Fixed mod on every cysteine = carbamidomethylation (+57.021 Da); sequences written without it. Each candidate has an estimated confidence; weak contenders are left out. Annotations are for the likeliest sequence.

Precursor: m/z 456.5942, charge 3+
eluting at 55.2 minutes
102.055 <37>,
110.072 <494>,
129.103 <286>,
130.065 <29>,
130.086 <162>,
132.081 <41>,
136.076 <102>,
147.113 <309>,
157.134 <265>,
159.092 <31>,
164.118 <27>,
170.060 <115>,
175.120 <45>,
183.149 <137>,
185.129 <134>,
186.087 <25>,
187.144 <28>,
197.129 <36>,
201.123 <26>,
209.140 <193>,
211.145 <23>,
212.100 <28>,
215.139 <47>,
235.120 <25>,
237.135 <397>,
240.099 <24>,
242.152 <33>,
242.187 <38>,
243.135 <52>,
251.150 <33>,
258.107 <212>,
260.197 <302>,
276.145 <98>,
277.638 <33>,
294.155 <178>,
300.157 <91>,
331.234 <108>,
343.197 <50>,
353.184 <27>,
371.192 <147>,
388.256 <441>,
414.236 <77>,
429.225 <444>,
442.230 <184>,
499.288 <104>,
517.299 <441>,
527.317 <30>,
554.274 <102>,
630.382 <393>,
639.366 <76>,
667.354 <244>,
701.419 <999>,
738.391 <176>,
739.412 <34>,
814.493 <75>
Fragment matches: y1 = 147.11, y2 = 260.20, y3 = 331.23, y4 = 388.26, y5 = 517.30, y6 = 630.38, y7 = 701.42, b2 = 237.14, b3 = 294.16, b5 = 554.27, b5^2+ = 277.64, b6 = 667.35, b7 = 738.39, y1-H2O = 129.10, y1-NH3 = 130.09, y2-H2O = 242.19, y5-H2O = 499.29, b3-H2O = 276.15, a2 = 209.14, a6 = 639.37, internal IA-CO = 157.13, internal PI-CO = 183.15, internal IA = 185.13, internal PI = 211.15, internal LE-CO = 215.14, internal EGA-H2O = 240.10, internal GAL = 242.15, internal LE = 243.14, internal EGA = 258.11, internal LEG = 300.16, internal ALEG = 371.19, Imm-E = 102.06, Imm-H = 110.07, Imm-Y = 136.08
Proposed sequence: HVGYPIALEGALK
Probability: 99%
Modified residues: none
Molecular formula: C64H102N16O17
Monoisotopic mass: 1366.7609 Da
Bond coverage: 10 of 12
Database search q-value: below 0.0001

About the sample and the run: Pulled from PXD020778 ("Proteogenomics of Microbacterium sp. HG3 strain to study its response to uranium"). Species: Microbacterium sp. Recorded for this sample: strain: HG3. The proteins had been digested by trypsin. Run on Q Exactive HF.